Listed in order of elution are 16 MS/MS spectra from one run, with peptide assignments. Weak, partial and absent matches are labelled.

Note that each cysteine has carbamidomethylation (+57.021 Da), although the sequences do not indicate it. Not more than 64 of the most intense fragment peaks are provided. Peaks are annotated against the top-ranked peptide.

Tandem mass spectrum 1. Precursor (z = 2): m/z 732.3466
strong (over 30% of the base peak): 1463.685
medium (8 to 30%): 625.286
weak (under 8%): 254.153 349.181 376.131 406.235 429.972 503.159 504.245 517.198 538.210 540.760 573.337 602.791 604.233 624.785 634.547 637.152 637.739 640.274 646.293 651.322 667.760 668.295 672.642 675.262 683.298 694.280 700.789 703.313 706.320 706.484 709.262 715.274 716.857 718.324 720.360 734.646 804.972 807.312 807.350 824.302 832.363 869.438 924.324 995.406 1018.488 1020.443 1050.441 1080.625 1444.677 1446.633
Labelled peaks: 624.79 -> y11++, 625.29 -> y11++ M+1, 646.29 -> y5, 668.30 -> y12++, 832.36 -> y7, 995.41 -> y8, 1463.69 -> precursor
Rank 1: KSPGVYDANQNDR, probability 0.70
Observed mass: 1462.679 Da

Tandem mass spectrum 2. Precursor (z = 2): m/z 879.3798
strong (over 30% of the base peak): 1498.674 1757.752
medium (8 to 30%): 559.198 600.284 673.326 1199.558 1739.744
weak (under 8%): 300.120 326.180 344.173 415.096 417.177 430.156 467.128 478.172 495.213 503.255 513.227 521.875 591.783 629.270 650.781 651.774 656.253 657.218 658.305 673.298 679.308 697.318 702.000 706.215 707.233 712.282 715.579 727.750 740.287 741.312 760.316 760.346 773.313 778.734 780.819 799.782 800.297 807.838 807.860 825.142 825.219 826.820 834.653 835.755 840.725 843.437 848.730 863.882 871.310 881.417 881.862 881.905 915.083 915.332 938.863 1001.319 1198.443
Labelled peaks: nothing assigned
Rank 1: unidentified
Observed mass: 1756.745 Da

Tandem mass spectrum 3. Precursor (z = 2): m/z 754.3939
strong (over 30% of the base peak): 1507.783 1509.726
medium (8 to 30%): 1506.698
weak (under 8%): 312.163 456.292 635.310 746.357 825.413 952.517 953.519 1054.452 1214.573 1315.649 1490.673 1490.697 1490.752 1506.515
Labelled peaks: nothing assigned
Rank 1: unidentified
Observed mass: 1506.773 Da

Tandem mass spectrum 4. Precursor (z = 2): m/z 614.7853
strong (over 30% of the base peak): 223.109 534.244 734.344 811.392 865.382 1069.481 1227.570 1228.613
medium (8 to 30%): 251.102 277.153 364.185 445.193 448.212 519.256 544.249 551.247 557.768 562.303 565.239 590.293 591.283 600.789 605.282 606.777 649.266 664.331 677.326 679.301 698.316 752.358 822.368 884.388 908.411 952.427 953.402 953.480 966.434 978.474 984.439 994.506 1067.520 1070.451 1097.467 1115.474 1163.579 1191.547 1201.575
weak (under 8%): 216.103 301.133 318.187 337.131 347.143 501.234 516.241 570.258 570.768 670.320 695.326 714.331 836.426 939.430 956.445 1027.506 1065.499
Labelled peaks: nothing assigned
Rank 1: no peptide assigned
Observed mass: 1227.556 Da

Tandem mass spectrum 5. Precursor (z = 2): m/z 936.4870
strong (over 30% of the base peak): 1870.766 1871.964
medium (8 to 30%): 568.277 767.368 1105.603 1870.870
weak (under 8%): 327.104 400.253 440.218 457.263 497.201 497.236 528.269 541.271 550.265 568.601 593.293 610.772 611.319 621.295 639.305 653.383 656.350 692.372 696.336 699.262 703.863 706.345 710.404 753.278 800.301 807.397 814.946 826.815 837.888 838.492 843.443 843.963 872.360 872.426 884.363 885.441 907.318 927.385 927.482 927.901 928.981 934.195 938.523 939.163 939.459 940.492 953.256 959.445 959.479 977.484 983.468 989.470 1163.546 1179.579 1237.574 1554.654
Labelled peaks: nothing assigned
Rank 1: unassigned
Observed mass: 1870.959 Da

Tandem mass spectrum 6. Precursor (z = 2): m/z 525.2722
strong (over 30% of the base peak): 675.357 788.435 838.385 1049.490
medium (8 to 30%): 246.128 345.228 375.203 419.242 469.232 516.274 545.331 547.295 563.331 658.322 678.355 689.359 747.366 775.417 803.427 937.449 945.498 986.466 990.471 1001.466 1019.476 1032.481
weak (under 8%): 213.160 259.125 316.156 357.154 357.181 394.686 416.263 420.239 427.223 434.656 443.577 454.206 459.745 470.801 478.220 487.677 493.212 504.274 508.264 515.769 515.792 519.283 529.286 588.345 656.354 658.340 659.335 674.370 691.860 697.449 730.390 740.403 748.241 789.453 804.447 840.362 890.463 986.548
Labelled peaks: nothing assigned
Rank 1: none found
Observed mass: 1048.530 Da

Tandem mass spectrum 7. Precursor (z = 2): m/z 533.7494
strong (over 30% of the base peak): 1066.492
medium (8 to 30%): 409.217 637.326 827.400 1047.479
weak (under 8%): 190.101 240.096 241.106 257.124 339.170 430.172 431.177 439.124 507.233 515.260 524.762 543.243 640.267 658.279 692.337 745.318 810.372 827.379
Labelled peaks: 240.10 -> b2-H2O, 409.22 -> y3, 640.27 -> b5-H2O, 658.28 -> b5, 745.32 -> b6, 1066.49 -> precursor
Rank 1: QEWVDSFR, probability 0.40
Observed mass: 1065.484 Da

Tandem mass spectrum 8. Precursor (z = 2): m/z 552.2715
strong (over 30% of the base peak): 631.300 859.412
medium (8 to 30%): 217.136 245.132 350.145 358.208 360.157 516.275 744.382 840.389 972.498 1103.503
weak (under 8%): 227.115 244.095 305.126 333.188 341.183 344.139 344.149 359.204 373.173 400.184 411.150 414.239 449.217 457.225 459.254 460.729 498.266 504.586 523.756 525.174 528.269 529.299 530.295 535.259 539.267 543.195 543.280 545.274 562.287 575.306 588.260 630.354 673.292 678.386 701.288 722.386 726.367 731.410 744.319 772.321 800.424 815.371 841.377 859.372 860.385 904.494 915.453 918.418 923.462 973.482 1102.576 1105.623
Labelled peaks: nothing assigned
Rank 1: no reliable match
Observed mass: 1102.528 Da

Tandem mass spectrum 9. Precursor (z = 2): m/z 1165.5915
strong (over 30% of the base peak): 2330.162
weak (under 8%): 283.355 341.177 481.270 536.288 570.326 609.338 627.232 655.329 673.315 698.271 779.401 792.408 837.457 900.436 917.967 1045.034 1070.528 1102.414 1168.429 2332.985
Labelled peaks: nothing assigned
Rank 1: no confident match
Observed mass: 2329.168 Da

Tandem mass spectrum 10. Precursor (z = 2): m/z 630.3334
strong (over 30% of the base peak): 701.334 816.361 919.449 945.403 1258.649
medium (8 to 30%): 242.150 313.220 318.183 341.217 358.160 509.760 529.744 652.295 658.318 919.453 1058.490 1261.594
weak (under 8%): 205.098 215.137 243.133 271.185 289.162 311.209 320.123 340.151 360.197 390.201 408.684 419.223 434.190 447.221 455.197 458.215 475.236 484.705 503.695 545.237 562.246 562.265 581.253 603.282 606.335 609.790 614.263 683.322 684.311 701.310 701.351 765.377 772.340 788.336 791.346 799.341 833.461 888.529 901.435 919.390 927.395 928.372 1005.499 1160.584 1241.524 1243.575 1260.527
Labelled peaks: nothing assigned
Rank 1: unknown
Observed mass: 1258.652 Da

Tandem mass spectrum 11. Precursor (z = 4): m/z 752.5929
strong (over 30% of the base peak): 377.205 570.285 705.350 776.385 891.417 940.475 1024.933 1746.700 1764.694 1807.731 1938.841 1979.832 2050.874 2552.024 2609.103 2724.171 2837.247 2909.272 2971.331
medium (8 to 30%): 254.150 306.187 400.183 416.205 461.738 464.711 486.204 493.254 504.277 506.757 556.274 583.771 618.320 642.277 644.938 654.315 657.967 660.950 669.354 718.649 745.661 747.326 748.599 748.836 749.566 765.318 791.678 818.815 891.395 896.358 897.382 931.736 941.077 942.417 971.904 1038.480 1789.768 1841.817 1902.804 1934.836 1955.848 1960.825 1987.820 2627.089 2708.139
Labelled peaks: nothing assigned
Rank 1: unassigned
Observed mass: 3006.342 Da

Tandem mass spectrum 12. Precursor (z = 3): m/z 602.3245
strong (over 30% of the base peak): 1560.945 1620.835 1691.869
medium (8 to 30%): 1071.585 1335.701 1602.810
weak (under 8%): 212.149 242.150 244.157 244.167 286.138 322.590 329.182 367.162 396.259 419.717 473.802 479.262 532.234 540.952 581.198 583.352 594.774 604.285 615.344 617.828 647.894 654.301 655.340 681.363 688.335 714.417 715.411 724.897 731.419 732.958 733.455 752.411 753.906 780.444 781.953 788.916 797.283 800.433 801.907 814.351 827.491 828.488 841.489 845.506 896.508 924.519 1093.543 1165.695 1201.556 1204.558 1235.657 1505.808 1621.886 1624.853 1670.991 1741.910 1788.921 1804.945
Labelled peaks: nothing assigned
Rank 1: none found
Observed mass: 1803.952 Da

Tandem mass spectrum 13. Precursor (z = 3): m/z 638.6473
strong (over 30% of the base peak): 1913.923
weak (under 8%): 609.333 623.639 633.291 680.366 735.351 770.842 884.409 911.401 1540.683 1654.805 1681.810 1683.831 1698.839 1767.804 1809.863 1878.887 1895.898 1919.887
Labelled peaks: nothing assigned
Rank 1: unknown
Observed mass: 1912.920 Da

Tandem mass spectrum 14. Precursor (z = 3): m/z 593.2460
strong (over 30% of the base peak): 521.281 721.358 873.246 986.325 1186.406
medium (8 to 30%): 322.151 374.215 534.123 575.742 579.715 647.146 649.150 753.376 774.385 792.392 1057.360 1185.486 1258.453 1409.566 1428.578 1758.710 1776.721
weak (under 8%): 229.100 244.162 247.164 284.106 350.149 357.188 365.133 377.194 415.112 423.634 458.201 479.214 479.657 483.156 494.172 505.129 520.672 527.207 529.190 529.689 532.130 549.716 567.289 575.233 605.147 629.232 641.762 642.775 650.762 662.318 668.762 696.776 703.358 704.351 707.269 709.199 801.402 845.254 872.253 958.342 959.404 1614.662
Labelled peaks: nothing assigned
Rank 1: unknown
Observed mass: 1776.716 Da

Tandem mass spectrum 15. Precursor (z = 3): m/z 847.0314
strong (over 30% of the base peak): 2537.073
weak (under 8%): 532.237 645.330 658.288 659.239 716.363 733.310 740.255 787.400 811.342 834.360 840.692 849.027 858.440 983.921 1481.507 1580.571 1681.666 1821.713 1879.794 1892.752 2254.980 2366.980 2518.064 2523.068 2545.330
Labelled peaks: nothing assigned
Rank 1: not identified
Observed mass: 2538.072 Da

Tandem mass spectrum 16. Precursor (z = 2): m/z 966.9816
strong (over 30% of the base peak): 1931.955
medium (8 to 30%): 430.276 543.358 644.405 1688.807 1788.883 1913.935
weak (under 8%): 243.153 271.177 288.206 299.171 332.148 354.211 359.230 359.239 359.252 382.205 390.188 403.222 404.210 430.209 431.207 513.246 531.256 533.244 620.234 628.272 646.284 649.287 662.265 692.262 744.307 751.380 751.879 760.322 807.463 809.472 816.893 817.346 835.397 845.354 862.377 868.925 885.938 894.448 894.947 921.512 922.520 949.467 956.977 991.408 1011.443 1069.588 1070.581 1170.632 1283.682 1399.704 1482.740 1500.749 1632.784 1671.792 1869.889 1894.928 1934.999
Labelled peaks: nothing assigned
Rank 1: unassigned
Observed mass: 1931.949 Da

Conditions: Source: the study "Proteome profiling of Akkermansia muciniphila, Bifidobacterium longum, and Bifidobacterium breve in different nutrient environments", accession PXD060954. The material is from Akkermansia muciniphila ATCC BAA-835. Experimental condition: strain: ATCC BAA-835; treatment: monoculture; medium: BHI base medium; material: cell pellet; time: 24 h. Proteolysis: trypsin. Instrument: timsTOF Pro.